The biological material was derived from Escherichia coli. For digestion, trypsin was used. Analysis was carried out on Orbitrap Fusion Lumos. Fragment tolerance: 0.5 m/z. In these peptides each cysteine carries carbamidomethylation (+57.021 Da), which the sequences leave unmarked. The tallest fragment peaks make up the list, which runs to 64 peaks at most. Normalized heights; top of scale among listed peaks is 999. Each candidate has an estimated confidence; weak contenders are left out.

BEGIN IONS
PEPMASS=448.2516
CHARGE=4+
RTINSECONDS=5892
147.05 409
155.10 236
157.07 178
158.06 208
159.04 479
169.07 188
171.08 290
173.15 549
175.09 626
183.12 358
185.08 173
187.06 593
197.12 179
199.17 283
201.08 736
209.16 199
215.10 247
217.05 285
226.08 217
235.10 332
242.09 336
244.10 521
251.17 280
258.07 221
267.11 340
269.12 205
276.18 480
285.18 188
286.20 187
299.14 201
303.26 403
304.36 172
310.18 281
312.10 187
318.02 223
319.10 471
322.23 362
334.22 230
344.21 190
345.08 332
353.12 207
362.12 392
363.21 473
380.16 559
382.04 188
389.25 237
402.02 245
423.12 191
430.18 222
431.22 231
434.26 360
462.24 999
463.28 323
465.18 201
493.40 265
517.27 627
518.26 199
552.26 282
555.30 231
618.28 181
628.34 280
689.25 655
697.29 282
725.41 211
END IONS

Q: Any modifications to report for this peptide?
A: None to report.

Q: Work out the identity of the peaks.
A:
m/z 147.05: y(1)
m/z 310.18: y(2)
m/z 363.21: b(3)
m/z 423.12: y(3)
m/z 462.24: b(4)
m/z 463.28: b(4) isotope
m/z 552.26: y(4)
m/z 618.28: b(6)
m/z 689.25: y(5)

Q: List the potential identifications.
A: KAYVVGEGALIHELYK
Posterior probability: 0.99